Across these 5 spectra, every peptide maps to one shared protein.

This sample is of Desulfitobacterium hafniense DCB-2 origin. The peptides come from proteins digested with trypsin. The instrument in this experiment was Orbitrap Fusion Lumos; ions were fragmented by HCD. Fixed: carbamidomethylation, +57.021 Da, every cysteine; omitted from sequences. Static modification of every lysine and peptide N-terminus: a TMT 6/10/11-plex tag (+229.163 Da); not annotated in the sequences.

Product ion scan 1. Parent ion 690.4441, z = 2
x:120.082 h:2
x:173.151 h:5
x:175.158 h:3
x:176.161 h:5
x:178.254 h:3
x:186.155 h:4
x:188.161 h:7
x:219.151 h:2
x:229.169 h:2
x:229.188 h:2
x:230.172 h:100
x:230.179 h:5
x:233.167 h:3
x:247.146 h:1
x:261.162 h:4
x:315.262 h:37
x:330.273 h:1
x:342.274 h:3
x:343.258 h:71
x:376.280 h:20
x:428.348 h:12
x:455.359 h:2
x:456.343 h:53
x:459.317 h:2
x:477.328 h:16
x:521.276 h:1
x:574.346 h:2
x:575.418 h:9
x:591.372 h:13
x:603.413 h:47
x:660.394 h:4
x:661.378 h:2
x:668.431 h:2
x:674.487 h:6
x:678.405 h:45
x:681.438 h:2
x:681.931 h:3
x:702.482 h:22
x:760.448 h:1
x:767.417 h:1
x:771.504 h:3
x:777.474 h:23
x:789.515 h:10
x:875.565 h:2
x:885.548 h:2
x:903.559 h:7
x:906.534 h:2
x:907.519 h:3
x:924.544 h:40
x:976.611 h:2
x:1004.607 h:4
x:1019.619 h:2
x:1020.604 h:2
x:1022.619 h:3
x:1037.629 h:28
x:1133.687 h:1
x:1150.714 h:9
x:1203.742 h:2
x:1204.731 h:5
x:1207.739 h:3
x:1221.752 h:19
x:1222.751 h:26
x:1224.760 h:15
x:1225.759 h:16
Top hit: LIFVSNTK
Estimated confidence: secure
Could also be: none
Fragment ions:
imm F 120.082
int. FV-CO 219.151
intact tag 230.172
int. IF-CO 233.167
int. FV 247.146
int. IF 261.162
a1 315.262
b1 343.258
y1 376.280
a2 428.348
b2 456.343
y2-H2O 459.317
y2 477.328
y3-NH3 574.346
a3 575.418
y3 591.372
b3 603.413
y4-H2O 660.394
y4-NH3 661.378
a4 674.487
y4 678.405
prec-H2O^2+ 681.438
prec-NH3^2+ 681.931
b4 702.482
y5-NH3 760.448
b5-H2O 771.504
y5 777.474
b5 789.515
a6 875.565
b6-H2O 885.548
b6 903.559
y6-H2O 906.534
y6-NH3 907.519
y6 924.544
a7 976.611
b7 1004.607
y7-H2O 1019.619
y7-NH3 1020.604
y7 1037.629

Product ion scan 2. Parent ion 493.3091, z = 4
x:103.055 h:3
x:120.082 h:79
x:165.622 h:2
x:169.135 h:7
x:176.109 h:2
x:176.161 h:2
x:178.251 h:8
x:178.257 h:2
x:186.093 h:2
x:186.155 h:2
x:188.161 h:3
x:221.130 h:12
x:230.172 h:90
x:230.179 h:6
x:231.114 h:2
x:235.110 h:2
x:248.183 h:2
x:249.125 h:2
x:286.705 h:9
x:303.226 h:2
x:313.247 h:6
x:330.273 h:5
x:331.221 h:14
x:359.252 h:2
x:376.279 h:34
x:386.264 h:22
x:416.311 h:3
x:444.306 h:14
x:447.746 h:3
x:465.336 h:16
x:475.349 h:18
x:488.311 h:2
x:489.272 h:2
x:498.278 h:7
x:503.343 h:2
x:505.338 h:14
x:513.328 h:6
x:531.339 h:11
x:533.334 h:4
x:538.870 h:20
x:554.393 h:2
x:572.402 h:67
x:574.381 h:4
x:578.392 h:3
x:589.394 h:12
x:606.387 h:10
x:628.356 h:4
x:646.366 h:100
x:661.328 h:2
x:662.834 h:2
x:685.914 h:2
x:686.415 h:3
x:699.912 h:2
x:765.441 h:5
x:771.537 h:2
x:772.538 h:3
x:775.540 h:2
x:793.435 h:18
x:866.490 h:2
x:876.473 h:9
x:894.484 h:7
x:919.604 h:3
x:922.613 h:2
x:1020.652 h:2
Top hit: TLSDFTFKPVK
Estimated confidence: secure
Could also be: none
Fragment ions:
imm F 120.082
int. FT-CO 221.130
intact tag 230.172
int. FT-H2O 231.114
int. FT 249.125
y3^2+ 286.705
a1 303.226
b1 331.221
y1-NH3 359.252
y1 376.279
a2 416.311
b2 444.306
y4^2+ 465.336
y2 475.349
a3 503.343
int. FK 505.338
b3-H2O 513.328
b3 531.339
y5^2+ 538.870
y3-H2O 554.393
y3 572.402
y6^2+ 589.394
int. TFK 606.387
b4-H2O 628.356
b4 646.366
b8^2+ 699.912
a5 765.441
b5 793.435
a6 866.490
b6-H2O 876.473
b6 894.484

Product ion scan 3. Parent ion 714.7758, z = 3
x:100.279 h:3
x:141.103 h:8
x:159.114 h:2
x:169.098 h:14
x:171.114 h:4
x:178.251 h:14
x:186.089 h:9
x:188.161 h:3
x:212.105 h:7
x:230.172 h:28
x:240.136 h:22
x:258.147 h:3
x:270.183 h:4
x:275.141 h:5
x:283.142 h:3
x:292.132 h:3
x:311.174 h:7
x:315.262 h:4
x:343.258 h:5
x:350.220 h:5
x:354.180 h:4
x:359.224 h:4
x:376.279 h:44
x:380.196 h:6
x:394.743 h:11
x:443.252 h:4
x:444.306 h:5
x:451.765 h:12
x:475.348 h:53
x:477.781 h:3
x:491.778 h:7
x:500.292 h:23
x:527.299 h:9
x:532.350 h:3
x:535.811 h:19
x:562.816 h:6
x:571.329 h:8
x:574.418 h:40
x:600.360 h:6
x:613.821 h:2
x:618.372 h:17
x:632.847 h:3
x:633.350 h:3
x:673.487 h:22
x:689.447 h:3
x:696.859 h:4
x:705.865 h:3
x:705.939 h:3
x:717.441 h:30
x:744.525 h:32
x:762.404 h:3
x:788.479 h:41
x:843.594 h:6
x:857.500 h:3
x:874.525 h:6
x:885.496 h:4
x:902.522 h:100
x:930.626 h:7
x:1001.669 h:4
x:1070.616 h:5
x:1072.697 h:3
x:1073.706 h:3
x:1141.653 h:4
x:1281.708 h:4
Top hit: LTSSVANPAAASVAVVVK
Estimated confidence: secure
Could also be: none
Fragment ions:
int. PA-CO 141.103
int. PA 169.098
int. VA 171.114
int. AN 186.089
int. NP 212.105
intact tag 230.172
int. PAA 240.136
int. SVA 258.147
int. VAV 270.183
int. ANP 283.142
int. PAAA 311.174
a1 315.262
b1 343.258
int. ANPA 354.180
y1 376.279
b2 444.306
y2 475.348
y3 574.418
b4-H2O 600.360
b4 618.372
y4 673.487
a5 689.447
b5 717.441
y5 744.525
b6 788.479
y6 843.594
a7 874.525
b7-NH3 885.496
b7 902.522
y7 930.626
y8 1001.669
b9 1070.616
y9 1072.697
y9 iso1 1073.706
b10 1141.653
b12-H2O 1281.708

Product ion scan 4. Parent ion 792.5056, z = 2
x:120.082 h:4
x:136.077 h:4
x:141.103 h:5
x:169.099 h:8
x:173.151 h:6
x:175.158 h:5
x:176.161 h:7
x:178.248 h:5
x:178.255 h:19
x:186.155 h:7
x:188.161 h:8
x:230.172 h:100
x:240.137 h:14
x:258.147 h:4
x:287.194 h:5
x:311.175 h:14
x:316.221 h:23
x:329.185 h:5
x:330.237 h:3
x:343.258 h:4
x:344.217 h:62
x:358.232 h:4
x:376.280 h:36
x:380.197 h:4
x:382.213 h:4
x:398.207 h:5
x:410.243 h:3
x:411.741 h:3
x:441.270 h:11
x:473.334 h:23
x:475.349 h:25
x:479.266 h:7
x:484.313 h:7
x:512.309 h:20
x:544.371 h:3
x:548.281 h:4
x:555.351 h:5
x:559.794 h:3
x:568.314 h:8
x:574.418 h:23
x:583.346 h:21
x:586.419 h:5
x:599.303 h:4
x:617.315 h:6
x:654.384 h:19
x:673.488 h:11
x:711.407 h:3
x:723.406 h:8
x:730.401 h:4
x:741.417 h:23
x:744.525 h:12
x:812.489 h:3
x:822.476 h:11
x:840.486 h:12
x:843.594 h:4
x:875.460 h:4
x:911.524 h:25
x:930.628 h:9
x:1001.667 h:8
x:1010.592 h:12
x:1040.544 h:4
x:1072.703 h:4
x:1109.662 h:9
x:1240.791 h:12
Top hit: NPAAASVAVVVK
Estimated confidence: secure
Could also be: none
Fragment ions:
int. PA-CO 141.103
int. PA 169.099
intact tag 230.172
int. PAA 240.137
int. ASV 258.147
int. PAAA 311.175
a1 316.221
int. AASV 329.185
b1 344.217
y1 376.280
int. PAAAS 398.207
b2 441.270
y2 475.349
a3 484.313
b3 512.309
a4 555.351
y3 574.418
b4 583.346
b5 654.384
y4 673.488
b6-H2O 723.406
b6 741.417
y5 744.525
a7 812.489
b7-H2O 822.476
b7 840.486
y6 843.594
b8 911.524
y7 930.628
y8 1001.667
b9 1010.592
y9 1072.703
b10 1109.662
y11 1240.791

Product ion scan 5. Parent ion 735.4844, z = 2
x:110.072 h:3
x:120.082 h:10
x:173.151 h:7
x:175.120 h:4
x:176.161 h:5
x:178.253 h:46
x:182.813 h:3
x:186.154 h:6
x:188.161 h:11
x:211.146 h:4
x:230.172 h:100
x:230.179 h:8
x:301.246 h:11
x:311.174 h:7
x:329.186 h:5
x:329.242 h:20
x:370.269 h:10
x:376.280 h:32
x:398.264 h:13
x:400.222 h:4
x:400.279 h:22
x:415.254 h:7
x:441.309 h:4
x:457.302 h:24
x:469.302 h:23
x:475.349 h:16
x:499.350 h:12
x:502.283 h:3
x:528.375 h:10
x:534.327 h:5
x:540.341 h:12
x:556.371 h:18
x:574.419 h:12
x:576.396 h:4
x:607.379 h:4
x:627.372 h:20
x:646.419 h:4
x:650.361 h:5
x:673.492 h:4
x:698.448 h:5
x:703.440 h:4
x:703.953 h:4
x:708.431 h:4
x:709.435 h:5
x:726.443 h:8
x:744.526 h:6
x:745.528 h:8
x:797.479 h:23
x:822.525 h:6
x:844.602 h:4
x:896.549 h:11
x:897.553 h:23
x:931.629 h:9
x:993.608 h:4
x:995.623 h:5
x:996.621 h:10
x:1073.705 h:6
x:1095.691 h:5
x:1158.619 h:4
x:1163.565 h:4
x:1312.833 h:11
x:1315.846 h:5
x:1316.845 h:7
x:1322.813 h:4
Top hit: PAAASVAVVVK
Estimated confidence: secure
Could also be: none
Fragment ions:
intact tag 230.172
int. AASV 329.186
a2 370.269
y1 376.280
b2 398.264
a3 441.309
y7-NH3^2+ 457.302
b3 469.302
y2 475.349
b4 540.341
y3 574.419
b5 627.372
y4 673.492
a6 698.448
b6-H2O 708.431
b6 726.443
y5 744.526
b7 797.479
b8 896.549
b9 995.623

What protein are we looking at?
Putative cell wall binding repeat 2-containing protein (Dhaf_4483, B8FWI6).

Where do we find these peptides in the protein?
TLSDFTFKPVK (503-513), LIFVSNTK (549-556), LTSSVANPAAASVAVVVK (1002-1019), NPAAASVAVVVK (1008-1019), PAAASVAVVVK (1009-1019).

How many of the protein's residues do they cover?
That is 37 of 1135 residues, so 3%.